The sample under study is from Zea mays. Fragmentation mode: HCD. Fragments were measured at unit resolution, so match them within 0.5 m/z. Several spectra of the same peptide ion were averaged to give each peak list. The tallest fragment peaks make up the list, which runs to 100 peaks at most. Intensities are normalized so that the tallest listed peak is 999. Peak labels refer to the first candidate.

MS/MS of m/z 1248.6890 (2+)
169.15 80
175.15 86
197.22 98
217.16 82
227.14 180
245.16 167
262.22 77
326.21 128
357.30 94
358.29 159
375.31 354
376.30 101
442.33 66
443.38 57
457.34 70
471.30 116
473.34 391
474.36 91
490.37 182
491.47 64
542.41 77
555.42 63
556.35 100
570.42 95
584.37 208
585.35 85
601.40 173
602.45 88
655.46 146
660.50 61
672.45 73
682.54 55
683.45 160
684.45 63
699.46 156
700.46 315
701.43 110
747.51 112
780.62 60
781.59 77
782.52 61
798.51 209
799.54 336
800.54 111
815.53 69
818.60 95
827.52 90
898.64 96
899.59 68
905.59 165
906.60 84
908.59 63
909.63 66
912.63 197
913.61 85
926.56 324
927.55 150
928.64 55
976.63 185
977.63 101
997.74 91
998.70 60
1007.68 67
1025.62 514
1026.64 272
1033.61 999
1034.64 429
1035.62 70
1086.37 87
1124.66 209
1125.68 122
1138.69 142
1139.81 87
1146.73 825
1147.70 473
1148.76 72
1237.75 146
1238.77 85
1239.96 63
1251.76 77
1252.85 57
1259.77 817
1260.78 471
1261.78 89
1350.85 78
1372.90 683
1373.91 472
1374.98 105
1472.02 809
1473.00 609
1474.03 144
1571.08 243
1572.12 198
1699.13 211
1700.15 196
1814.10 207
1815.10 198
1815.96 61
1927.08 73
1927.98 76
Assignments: {"169.15": "a(2)", "175.15": "y(1)", "197.22": "b(2)", "245.16": "y(2)-NH3", "262.22": "y(2)", "326.21": "b(3)", "357.30": "y(3)-H2O", "358.29": "y(3)-NH3", "375.31": "y(3)", "376.30": "y(3) M+1", "473.34": "y(4)-NH3", "474.36": "y(4)-NH3 M+1", "490.37": "y(4)", "491.47": "y(4) M+1", "542.41": "a(5)", "570.42": "b(5)", "655.46": "a(6)", "660.50": "y(6)", "683.45": "b(6)", "684.45": "b(6) M+1", "747.51": "y(7)", "780.62": "b(7)-H2O", "798.51": "b(7)", "818.60": "y(8)", "898.64": "a(8) or y(18)-H2O++", "905.59": "y(9)", "906.60": "y(9) M+1", "908.59": "b(8)-H2O", "909.63": "b(8)-NH3", "926.56": "b(8)", "927.55": "b(8) M+1", "976.63": "y(10)", "977.63": "y(10) M+1", "1007.68": "b(9)-H2O", "1025.62": "b(9)", "1026.64": "b(9) M+1", "1033.61": "y(11)", "1034.64": "y(11) M+1", "1086.37": "y(21)++", "1124.66": "b(10)", "1125.68": "b(10) M+1", "1146.73": "y(12)", "1147.70": "y(12) M+1", "1237.75": "b(11)", "1238.77": "b(11) M+1", "1259.77": "y(13)", "1260.78": "y(13) M+1", "1350.85": "b(12)", "1372.90": "y(14)", "1373.91": "y(14) M+1", "1472.02": "y(15)", "1473.00": "y(15) M+1", "1571.08": "y(16)", "1572.12": "y(16) M+1", "1699.13": "y(17)", "1700.15": "y(17) M+1", "1814.10": "y(18)", "1815.10": "y(18) M+1", "1927.08": "y(19)", "1927.98": "y(19) M+1"}
Suggested sequence: VPEPFLDQVVIIIGASASAVDISR - high, 99%
Calculated monoisotopic mass: 2495.3635 Da | Cleavages seen: 20 of 23 | Residues the ladder does not order: V1-P2, P4-F5, A19-V20